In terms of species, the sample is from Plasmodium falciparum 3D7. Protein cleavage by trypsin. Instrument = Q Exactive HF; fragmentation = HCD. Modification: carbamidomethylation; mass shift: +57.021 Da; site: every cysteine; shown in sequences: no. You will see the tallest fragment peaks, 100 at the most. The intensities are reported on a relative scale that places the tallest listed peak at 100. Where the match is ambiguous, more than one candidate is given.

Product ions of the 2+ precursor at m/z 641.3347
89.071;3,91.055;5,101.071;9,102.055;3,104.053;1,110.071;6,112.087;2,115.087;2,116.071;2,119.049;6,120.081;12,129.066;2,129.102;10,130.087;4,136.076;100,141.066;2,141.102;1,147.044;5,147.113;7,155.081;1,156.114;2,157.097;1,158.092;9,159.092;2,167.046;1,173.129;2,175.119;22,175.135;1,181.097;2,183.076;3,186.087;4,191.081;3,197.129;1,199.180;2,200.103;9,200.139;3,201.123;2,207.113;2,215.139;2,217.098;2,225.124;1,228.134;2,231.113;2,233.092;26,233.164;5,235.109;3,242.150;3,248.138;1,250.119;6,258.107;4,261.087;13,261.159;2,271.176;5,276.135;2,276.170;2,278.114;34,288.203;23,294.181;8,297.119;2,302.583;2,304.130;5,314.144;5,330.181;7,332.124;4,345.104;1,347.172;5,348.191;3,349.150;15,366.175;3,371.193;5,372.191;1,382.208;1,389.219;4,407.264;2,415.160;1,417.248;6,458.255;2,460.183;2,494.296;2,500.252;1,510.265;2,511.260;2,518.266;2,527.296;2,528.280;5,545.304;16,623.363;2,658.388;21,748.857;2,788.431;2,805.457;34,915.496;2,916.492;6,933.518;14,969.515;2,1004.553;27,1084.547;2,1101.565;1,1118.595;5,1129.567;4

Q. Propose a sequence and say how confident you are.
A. YNAQFIQEIR
P(correct): 99%
Close rivals: none in contention

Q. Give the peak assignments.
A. immonium Q = 101.071 | immonium E = 102.055 | immonium R-NH3 = 112.087 | immonium F = 120.081 | immonium Y = 136.076 | y(1)-NH3 = 158.092 | y(1) = 175.119 | int NA = 186.087 | int AQ = 200.103 | int FI-CO = 233.164 | int IQ = 242.150 | int QF-CO = 248.138 | a(2) = 250.119 | int QE = 258.107 | b(2)-NH3 = 261.087 | int FI = 261.159 | y(2)-NH3 = 271.176 | int QF = 276.135 | b(2) = 278.114 | y(2) = 288.203 | int NAQ = 314.144 | b(3)-NH3 = 332.124 | int AQF = 347.172 | b(3) = 349.150 | int IQE = 371.193 | int QFI = 389.219 | y(3) = 417.248 | y(7)-H2O 2+ = 458.255 | b(4)-NH3 = 460.183 | y(4)-H2O = 527.296 | y(4)-NH3 = 528.280 | y(4) = 545.304 | y(5) = 658.388 | y(6)-NH3 = 788.431 | y(6) = 805.457 | y(7)-H2O = 915.496 | y(7)-NH3 = 916.492 | y(7) = 933.518 | y(8) = 1004.553 | y(9)-NH3 = 1101.565 | y(9) = 1118.595